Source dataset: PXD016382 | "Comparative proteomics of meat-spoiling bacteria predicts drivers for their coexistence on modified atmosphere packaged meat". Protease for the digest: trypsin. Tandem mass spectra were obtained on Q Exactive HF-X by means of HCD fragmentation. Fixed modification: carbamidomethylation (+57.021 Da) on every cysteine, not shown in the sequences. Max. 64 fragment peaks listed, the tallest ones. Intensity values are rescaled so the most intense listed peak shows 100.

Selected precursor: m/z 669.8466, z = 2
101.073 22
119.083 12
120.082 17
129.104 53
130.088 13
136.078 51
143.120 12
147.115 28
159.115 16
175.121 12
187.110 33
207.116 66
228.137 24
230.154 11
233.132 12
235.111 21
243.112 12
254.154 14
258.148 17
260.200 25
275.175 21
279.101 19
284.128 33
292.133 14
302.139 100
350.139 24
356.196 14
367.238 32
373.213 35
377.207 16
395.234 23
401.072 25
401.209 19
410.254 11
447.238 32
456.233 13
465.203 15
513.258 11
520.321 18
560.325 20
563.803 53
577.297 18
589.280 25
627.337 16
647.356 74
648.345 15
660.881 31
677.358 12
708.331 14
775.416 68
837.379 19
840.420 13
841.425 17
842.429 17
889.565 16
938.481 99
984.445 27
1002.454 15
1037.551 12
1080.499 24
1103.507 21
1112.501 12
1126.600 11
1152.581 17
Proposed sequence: VSDVYQSISNAR (99%)
Mods: none
Chemical formula: C56H91N17O21
Precursor mass error: +15.8 ppm
Matched intensity: 41%
From protein: Heme chaperone HemW (hemW, A0AAW9JR88)
Precursor neutral mass: 1337.679 Da
Residues whose order the peaks leave open: V1-S2, S9-A11
What each peak is: {"imm Q": 101.07, "imm Y": 136.08, "a2": 159.12, "y1": 175.12, "b2": 187.11, "b3-H2O": 284.13, "b3": 302.14, "a4": 373.21, "b4": 401.21, "y4": 447.24, "internal SDVY": 465.20, "y5": 560.33, "y6": 647.36, "y7": 775.42, "y8": 938.48, "y9": 1037.55, "y10": 1152.58}
Likely interfering peptide: INQFEMAETKE/2 at m/z 670.32, with b2 228.14, b3 356.20, y3 377.21, y6 708.33, y7 837.38, y8 984.45, y9 1112.50